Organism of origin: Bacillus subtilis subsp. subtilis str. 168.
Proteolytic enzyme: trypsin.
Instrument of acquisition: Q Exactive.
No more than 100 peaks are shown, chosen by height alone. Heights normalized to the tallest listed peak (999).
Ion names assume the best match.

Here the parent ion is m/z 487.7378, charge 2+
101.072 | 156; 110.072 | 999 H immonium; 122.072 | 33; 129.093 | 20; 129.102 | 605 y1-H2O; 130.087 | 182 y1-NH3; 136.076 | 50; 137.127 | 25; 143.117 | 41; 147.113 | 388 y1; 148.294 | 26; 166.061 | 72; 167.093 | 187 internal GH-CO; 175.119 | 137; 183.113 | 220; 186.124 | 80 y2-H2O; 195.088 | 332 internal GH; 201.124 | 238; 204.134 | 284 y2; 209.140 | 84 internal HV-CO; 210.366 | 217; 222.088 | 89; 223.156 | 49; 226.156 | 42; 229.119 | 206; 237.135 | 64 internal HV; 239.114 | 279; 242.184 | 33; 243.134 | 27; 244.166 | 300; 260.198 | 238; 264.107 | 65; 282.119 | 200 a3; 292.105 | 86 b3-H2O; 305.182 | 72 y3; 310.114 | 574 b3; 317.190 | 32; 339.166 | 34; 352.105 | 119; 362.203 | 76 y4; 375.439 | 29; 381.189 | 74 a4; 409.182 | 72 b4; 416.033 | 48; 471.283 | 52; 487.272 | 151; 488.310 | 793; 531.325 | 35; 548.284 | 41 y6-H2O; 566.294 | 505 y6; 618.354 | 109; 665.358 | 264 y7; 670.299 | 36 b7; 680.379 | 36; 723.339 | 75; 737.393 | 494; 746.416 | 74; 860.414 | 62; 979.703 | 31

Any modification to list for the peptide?
Reportable modification: yes; deamidation on N1.

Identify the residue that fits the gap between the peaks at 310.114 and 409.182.
The separation is 99.068, consistent with valine (V) at residue mass 99.068.

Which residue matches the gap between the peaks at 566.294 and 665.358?
The residue mass of valine (V) is 99.068, which matches the gap of 99.064.

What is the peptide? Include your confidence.
N(deam)GHVGFGTGK
Probability correct: 95%

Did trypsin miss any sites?
Missed cleavages: none.

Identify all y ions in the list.
y1, y2, y3, y4, y6 and y7.

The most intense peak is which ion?
m/z 110.072: H immonium, the immonium ion of histidine.